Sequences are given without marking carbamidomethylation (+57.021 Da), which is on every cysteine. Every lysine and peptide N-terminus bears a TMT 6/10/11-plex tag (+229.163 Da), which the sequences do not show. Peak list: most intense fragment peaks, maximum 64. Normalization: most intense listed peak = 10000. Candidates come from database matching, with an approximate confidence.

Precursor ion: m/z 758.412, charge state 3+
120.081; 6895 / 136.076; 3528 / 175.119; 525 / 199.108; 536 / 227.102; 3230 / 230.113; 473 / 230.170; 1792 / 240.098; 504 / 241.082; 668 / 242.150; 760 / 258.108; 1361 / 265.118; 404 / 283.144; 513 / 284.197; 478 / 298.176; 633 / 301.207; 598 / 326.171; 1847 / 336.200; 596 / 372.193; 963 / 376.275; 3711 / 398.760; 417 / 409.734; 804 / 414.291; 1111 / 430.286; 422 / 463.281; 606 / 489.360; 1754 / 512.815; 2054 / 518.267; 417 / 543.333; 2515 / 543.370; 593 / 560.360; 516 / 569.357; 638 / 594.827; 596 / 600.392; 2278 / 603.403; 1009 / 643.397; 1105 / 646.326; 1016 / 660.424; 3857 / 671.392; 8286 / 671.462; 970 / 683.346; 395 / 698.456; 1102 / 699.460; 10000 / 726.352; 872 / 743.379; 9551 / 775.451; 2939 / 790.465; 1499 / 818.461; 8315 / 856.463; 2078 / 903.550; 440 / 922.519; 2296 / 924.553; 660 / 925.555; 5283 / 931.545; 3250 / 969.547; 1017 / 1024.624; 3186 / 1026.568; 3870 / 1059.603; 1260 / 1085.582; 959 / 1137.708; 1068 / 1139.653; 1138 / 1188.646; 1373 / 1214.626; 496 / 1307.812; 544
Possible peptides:
* ALEQFLQEYFDGNLK, almost certain, 99%
Calculated mass: 2272.2145 Da
Share of listed intensity explained: 50%
Bonds covered: 14 of 14
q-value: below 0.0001
Protein's organism: Mus musculus
Precursor neutral mass: 2272.214 Da
Order not fixed by the main ion series: none
Peak identities: 120.081 is imm. F, 136.076 is imm. Y, 230.113 is int EQ-CO, 230.170 is tag ion, 240.098 is int EQ-H2O, 242.150 is int LQ, 258.108 is int EQ, 301.207 is b1, 376.275 is y1, 414.291 is b2, 489.360 is y2, 543.333 is b3, 603.403 is y3, 643.397 is y4-NH3, 660.424 is y4, 671.392 is b4, 775.451 is y5, 790.465 is a5, 818.461 is b5, 903.550 is a6, 922.519 is y6, 931.545 is b6, 1059.603 is b7, 1085.582 is y7, 1188.646 is b8, 1214.626 is y8

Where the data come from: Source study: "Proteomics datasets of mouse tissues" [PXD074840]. The sample comes from Mus musculus. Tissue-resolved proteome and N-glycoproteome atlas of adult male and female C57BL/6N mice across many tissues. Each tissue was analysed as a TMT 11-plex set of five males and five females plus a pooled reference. Tissue lysis in RIPA, acetone precipitation, trypsin digestion, TMT11plex labelling, ZIC-HILIC glycopeptide enrichment; Vanquish Neo nanoLC, Orbitrap Exploris 240, DDA stepped HCD. Experimental condition: strain: C57BL/6N; sex: male and female mixed in TMT set. Protease for the digest: trypsin. Setup: Orbitrap Exploris 240, HCD.